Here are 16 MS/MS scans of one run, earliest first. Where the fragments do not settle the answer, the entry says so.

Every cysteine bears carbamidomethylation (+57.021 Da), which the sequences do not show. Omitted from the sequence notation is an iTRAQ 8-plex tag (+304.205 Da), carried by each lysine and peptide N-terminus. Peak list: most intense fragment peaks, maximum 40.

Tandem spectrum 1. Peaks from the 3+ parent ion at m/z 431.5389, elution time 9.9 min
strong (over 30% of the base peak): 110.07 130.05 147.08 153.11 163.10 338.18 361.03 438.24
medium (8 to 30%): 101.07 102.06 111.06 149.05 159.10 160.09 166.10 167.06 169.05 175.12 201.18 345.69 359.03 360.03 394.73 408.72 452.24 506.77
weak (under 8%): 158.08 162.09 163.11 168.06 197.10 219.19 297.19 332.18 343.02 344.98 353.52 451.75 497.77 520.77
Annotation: none
Top hit: not identified

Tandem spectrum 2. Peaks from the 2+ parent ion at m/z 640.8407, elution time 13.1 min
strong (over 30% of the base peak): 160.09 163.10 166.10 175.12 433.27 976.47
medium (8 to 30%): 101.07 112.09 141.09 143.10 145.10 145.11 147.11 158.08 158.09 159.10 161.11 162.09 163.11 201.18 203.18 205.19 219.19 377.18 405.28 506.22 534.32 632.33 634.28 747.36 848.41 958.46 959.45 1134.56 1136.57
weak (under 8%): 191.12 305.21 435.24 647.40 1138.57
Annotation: {"imm Q": 101.07, "imm R-NH3": 112.09, "y_1-NH3": 158.09, "y_1": 175.12, "y_3": 377.18, "a_1": 405.28, "b_1": 433.27, "y_4": 506.22, "b_2": 534.32, "parent-NH3++": 632.33, "y_5": 634.28, "b_3": 647.40, "y_6": 747.36, "y_7": 848.41}
Top hit: QTLQESDR - 0.95
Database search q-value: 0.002

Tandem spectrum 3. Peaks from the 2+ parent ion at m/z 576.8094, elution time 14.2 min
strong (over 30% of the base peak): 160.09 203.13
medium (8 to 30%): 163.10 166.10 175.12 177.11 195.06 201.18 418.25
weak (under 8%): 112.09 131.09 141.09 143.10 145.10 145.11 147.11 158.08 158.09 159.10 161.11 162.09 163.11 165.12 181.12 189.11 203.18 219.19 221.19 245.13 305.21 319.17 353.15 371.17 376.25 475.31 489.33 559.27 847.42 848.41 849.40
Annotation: {"imm R-NH3": 112.09, "y_1-NH3": 158.09, "y_1": 175.12}
Top hit: SELESQR - 0.25

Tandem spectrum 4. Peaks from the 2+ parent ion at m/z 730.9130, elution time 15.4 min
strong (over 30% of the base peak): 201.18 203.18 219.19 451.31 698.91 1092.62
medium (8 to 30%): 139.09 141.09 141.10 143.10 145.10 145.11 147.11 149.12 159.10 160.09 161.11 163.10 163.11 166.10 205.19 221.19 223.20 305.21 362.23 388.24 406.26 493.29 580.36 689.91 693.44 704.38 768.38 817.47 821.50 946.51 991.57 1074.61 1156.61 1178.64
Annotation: {"whole tag": 305.21, "b_1": 406.26, "y_1": 451.31, "b_2": 493.29, "y_2": 580.36, "y_3": 693.44, "parent-CH4SO++": 698.91, "b_5-CH4SO": 704.38, "b_5": 768.38, "b_6-CH4SO": 817.47, "y_5": 821.50, "b_7-CH4SO": 946.51, "y_7-CH4SO": 991.57}
Top hit: TSM(ox)GAIEK - 0.90
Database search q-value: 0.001

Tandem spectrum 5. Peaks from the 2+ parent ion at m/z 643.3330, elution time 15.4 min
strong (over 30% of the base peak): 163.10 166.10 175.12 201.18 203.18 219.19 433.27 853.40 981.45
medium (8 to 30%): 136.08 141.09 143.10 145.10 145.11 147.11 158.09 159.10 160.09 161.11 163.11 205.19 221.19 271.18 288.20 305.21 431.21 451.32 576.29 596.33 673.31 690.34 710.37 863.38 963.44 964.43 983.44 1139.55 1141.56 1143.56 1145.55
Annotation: {"imm Y": 136.08, "y_1-NH3": 158.09, "y_1": 175.12, "y_2-NH3": 271.18, "y_2": 288.20, "whole tag": 305.21, "y_3-NH3": 431.21, "b_1": 433.27, "y_4": 576.29, "b_2": 596.33, "y_5-NH3": 673.31, "y_5": 690.34, "b_3": 710.37, "y_6": 853.40}
Top hit: QYNQCLR - 0.75

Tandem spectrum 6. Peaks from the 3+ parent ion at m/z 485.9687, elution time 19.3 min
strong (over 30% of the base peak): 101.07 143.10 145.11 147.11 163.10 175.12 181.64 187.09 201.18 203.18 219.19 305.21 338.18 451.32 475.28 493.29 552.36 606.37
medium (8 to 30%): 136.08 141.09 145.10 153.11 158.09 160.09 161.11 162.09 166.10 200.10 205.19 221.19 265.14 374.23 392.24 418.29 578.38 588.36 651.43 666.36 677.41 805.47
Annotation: {"imm Q": 101.07, "whole tag": 305.21, "b_1": 392.24, "y_1": 451.32, "b_2-H2O": 475.28, "b_2": 493.29, "y_2": 552.36, "a_3": 578.38, "b_3-H2O": 588.36, "b_3": 606.37, "y_3": 651.43, "b_4": 677.41, "b_5": 805.47}
Top hit: STIAQVTK - 0.98
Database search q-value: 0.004

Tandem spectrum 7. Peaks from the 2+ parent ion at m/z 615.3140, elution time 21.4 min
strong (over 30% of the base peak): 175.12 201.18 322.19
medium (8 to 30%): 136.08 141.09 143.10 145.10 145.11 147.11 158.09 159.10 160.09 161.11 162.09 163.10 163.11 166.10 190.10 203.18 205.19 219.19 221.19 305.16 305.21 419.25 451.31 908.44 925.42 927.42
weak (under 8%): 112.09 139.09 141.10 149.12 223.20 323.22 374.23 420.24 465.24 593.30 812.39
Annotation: {"imm R-NH3": 112.09, "y_1-NH3": 158.09, "y_1": 175.12, "y_2-NH3": 305.16, "whole tag": 305.21, "y_2": 322.19, "b_1": 465.24, "b_2": 593.30, "b_5": 908.44}
Top hit: CQSLDFR - 0.35

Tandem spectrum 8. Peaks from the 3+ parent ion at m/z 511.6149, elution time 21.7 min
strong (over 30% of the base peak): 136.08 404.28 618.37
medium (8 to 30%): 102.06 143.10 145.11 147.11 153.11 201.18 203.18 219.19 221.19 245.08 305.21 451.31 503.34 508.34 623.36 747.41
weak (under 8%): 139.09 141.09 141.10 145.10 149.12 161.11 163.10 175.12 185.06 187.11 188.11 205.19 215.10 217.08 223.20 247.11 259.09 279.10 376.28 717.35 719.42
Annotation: {"imm E": 102.06, "imm Y": 136.08, "VD-CO internal": 187.11, "VD internal": 215.10, "DE-CO internal": 217.08, "DE internal": 245.08, "YD internal": 279.10, "whole tag": 305.21, "a_1": 376.28, "b_1": 404.28, "y_1": 451.31, "b_2": 503.34, "y_2": 508.34, "b_3": 618.37, "y_3": 623.36, "b_4": 747.41}
Top hit: VVDEYDGK - 0.95
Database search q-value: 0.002

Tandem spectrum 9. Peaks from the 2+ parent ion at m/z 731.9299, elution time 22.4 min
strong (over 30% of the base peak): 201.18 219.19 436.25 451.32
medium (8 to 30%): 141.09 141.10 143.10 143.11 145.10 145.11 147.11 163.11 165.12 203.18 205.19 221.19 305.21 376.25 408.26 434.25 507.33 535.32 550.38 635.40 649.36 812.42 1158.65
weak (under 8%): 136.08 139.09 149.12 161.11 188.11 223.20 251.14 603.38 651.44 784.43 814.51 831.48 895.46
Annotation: {"imm Y": 136.08, "whole tag": 305.21, "a_1": 408.26, "b_1": 436.25, "y_1": 451.32, "a_2": 507.33, "b_2": 535.32, "y_2": 550.38, "b_3": 649.36, "y_3": 651.44, "a_4": 784.43, "b_4": 812.42, "y_4": 814.51, "b_5-H2O": 895.46}
Top hit: MVNYTVK - 0.99
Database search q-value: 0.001

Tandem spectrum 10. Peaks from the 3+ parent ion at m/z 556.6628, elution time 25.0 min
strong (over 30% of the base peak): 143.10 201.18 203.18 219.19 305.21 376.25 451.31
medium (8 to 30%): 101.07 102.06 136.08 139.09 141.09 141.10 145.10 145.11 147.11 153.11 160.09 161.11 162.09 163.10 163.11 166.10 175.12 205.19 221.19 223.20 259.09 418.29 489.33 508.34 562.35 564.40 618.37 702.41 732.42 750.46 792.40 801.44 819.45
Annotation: {"imm E": 102.06, "whole tag": 305.21, "b_1": 376.25, "y_1": 451.31, "b_2": 489.33, "y_2": 564.40, "b_3": 618.37, "b_4": 732.42, "y_4": 750.46, "b_5-H2O": 801.44, "b_5": 819.45}
Top hit: AIENSVGEIK - 0.99
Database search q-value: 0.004

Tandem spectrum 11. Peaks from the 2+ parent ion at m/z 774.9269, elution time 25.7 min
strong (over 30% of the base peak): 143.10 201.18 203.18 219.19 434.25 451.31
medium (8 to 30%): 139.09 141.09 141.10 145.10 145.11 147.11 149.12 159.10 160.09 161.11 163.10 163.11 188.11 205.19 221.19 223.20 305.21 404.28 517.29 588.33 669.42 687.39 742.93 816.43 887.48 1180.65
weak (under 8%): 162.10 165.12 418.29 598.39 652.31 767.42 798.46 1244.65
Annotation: {"whole tag": 305.21, "b_1": 434.25, "y_1": 451.31, "b_2-CH4SO": 517.29, "b_3-CH4SO": 588.33, "y_2": 598.39, "y_3": 669.42, "b_4-CH4SO": 687.39, "parent-CH4SO++": 742.93, "y_4": 798.46, "b_5-CH4SO": 816.43, "b_6-CH4SO": 887.48}
Top hit: EM(ox)AVEAFK - 0.90
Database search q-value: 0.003

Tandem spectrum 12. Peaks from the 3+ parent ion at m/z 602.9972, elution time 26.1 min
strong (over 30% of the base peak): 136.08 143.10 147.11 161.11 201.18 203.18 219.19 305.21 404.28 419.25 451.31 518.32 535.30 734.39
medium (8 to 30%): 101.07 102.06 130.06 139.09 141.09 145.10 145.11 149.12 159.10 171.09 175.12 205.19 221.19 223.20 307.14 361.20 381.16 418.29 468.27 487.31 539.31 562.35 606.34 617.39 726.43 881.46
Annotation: {"imm Q": 101.07, "imm E": 102.06, "whole tag": 305.21, "y_1": 451.31, "b_2": 535.30, "y_2-NH3": 562.35, "b_3": 606.34, "y_3": 726.43, "b_4": 734.39, "b_5": 881.46}
Top hit: TEAQFAEFQK - 0.99
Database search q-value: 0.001

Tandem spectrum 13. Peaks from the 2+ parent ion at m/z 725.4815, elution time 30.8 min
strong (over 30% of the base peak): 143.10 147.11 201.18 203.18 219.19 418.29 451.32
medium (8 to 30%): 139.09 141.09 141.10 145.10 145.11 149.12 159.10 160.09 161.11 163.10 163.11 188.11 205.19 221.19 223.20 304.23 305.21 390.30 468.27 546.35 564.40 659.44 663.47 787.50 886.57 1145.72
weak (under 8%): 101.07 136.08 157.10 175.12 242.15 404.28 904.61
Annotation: {"imm Q": 101.07, "whole tag": 305.21, "a_1": 390.30, "b_1": 418.29, "y_1": 451.32, "b_2": 546.35, "y_2": 564.40, "b_3": 659.44, "y_3": 663.47, "b_4": 787.50, "b_5": 886.57, "y_5": 904.61}
Top hit: LQLQVLK - 0.90
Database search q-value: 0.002

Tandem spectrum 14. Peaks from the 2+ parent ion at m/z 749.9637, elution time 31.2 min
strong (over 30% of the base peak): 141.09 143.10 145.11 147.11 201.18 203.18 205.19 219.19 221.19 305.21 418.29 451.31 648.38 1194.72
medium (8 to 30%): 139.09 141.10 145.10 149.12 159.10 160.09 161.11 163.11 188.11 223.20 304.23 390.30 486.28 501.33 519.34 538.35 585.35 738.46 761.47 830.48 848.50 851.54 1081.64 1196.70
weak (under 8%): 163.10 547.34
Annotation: {"whole tag": 305.21, "a_1": 390.30, "b_1": 418.29, "y_1": 451.31, "b_2-H2O": 501.33, "b_2": 519.34, "y_2": 538.35, "b_3": 648.38, "y_4": 738.46, "b_4": 761.47, "b_5-H2O": 830.48, "b_5": 848.50, "y_5": 851.54, "y_7": 1081.64}
Top hit: LTELSLSK - 0.95
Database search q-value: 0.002

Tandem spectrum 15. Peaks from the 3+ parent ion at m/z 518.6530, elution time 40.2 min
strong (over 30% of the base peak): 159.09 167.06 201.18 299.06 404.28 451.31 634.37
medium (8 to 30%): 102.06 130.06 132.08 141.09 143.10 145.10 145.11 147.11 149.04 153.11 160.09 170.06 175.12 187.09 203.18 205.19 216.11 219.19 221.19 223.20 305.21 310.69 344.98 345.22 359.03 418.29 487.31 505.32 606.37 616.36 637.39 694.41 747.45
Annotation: {"imm E": 102.06, "imm W": 159.09, "whole tag": 305.21, "y_2-NH3++": 310.69, "b_1": 404.28, "y_1": 451.31, "b_2-H2O": 487.31, "b_2": 505.32, "a_3": 606.37, "b_3-H2O": 616.36, "b_3": 634.37, "y_2": 637.39, "y_3": 694.41, "b_4": 747.45}
Top hit: VTEILGWK - 0.99
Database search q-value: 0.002

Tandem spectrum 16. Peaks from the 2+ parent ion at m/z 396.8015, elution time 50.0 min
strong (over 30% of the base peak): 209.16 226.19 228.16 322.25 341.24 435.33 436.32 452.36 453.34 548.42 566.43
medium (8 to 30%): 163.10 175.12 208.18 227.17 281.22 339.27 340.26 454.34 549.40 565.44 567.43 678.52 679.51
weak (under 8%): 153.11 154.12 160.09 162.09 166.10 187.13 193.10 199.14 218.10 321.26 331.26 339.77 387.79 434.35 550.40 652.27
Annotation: none
Top hit: unidentified

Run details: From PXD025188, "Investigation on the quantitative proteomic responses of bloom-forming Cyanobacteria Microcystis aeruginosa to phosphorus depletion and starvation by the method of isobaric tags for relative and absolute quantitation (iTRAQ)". The sample was prepared from Microcystis aeruginosa. Experimental condition: strain: FACHB-905; material: cells; medium: BG-11 with varied phosphorus; time: 7 days; mixed conditions: phosphorus 5.4 mg/L (2 replicates), 0.054 mg/L (3 replicates), 0 mg/L (3 replicates); fraction: SCX fraction 7. Proteolysis was carried out with trypsin. Note that the data were acquired on Q Exactive HF with HCD fragmentation.